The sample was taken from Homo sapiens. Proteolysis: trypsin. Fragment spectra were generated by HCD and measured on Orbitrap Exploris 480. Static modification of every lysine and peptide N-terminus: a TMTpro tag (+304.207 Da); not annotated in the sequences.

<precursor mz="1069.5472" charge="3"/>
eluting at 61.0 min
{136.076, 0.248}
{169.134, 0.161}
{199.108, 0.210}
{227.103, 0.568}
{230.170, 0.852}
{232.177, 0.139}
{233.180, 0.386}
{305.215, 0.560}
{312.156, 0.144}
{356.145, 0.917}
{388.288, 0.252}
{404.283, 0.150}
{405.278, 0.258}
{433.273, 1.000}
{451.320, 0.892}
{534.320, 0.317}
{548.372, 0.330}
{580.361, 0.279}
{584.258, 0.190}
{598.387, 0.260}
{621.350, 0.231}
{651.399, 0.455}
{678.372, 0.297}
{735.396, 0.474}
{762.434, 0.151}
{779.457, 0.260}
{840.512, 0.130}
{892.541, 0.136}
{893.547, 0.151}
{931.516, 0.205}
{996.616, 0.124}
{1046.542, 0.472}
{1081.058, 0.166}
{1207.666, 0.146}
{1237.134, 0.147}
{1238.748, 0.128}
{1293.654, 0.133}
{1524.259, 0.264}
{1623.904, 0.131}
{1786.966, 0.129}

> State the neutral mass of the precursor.
Neutral mass = 3 × (m/z − 1.00728) = 3205.620 Da.

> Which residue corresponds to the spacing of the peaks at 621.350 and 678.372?
Gap: 57.022 | Match: glycine (G) | Residue mass: 57.021

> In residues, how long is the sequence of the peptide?
Residues: 23.

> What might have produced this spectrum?
QTSGGPVDASSEYQQELERELFK
Posterior probability: 99%

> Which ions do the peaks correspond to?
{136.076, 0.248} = imm(Y)
{169.134, 0.161} = none
{199.108, 0.210} = none
{227.103, 0.568} = none
{230.170, 0.852} = none
{232.177, 0.139} = none
{233.180, 0.386} = none
{305.215, 0.560} = whole tag
{312.156, 0.144} = int. PVD
{356.145, 0.917} = none
{388.288, 0.252} = none
{404.283, 0.150} = none
{405.278, 0.258} = a1+
{433.273, 1.000} = b1+
{451.320, 0.892} = y1+
{534.320, 0.317} = b2+
{548.372, 0.330} = none
{580.361, 0.279} = none
{584.258, 0.190} = none
{598.387, 0.260} = y2+
{621.350, 0.231} = b3+
{651.399, 0.455} = none
{678.372, 0.297} = b4+
{735.396, 0.474} = b5+
{762.434, 0.151} = none
{779.457, 0.260} = none
{840.512, 0.130} = y4+
{892.541, 0.136} = none
{893.547, 0.151} = none
{931.516, 0.205} = b7+
{996.616, 0.124} = y5+
{1046.542, 0.472} = b8+
{1081.058, 0.166} = y15++
{1207.666, 0.146} = none
{1237.134, 0.147} = none
{1238.748, 0.128} = y7+
{1293.654, 0.133} = y20++
{1524.259, 0.264} = none
{1623.904, 0.131} = y10+
{1786.966, 0.129} = y11+

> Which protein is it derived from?
ATP synthase peripheral stalk subunit F6, mitochondrial (ATP5PF, P18859), residues 55 to 77.

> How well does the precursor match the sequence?
That is an error of -5.9 ppm, since the calculated m/z is 1069.5536.